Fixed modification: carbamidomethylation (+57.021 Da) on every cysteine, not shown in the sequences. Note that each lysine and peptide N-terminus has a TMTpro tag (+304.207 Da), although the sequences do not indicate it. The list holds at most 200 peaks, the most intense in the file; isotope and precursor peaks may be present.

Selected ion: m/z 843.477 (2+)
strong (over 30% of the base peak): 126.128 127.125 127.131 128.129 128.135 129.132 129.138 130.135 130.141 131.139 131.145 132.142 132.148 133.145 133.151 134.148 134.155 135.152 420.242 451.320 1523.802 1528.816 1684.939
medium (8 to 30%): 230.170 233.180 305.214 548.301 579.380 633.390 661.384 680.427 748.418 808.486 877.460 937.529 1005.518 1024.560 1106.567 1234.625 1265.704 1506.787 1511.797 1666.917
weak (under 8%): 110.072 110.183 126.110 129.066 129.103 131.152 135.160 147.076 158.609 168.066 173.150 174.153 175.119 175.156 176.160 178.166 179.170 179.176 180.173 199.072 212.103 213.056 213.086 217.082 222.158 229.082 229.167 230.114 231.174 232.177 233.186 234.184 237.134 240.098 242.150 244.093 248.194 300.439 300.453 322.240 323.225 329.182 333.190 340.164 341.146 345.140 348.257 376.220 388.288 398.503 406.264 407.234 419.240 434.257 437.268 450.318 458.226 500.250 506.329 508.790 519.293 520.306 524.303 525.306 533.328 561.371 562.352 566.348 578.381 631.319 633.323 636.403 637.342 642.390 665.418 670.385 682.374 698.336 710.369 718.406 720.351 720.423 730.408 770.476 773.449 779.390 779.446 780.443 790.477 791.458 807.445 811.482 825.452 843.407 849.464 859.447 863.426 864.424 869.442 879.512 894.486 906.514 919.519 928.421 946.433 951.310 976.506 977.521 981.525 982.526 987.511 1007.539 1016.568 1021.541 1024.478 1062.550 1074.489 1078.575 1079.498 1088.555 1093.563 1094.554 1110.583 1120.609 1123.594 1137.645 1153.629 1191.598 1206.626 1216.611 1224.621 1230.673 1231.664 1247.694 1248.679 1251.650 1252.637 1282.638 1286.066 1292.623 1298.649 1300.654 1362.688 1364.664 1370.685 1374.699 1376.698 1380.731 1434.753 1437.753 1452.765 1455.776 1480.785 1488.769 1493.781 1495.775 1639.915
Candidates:
- DQLSEQTQK at M+1, probability 0.90
Modifications: only the fixed ones | Molecular formula: C59[13C]14H123N15[15N]4O25 | Matched intensity: 84% | Observed mass: 1684.939 Da (M+1 peak)
Peak labels: 451.320 y1; 579.380 y2; 680.427 y3; 808.486 y4; 937.529 y5; 1024.560 y6; 1137.645 y7; 1265.704 y8; 420.242 b1; 548.301 b2; 661.384 b3; 748.418 b4; 877.460 b5; 1005.518 b6; 1106.567 b7; 1234.625 b8; 561.371 y2-H2O; 562.352 y2-NH3; 790.477 y4-H2O; 791.458 y4-NH3; 919.519 y5-H2O; 1007.539 y6-NH3; 1120.609 y7-NH3; 1247.694 y8-H2O; 1248.679 y8-NH3; 730.408 b4-H2O; 859.447 b5-H2O; 987.511 b6-H2O; 1088.555 b7-H2O; 1216.611 b8-H2O; 520.306 a2; 633.390 a3; 720.423 a4; 849.464 a5; 977.521 a6; 1078.575 a7; 1206.626 a8; 1684.939 p; 199.072 int(SE-H2O); 212.103 int(QT-H2O); 217.082 int(SE); 230.114 int(QT); 242.150 int(QL); 329.182 int(QLS); 345.140 int(SEQ); 458.226 int(QLSE); 305.214 cleaved tag; 126.128 reporter ion; 127.125 reporter ion; 127.131 reporter ion; 128.129 reporter ion; 128.135 reporter ion; 129.132 reporter ion; 129.138 reporter ion; 130.135 reporter ion; 130.141 reporter ion; 131.139 reporter ion; 131.145 reporter ion; 132.142 reporter ion; 132.148 reporter ion; 133.145 reporter ion; 133.151 reporter ion; 134.148 reporter ion; 134.155 reporter ion; 135.152 reporter ion; 135.160 reporter ion

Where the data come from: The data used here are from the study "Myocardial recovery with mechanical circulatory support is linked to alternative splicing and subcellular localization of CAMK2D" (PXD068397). Biological source: Homo sapiens. Protein digestion was performed with trypsin. The instrument used was Q Exactive HF-X. Fragments with a clear isotope pattern were recalculated as singly charged ions.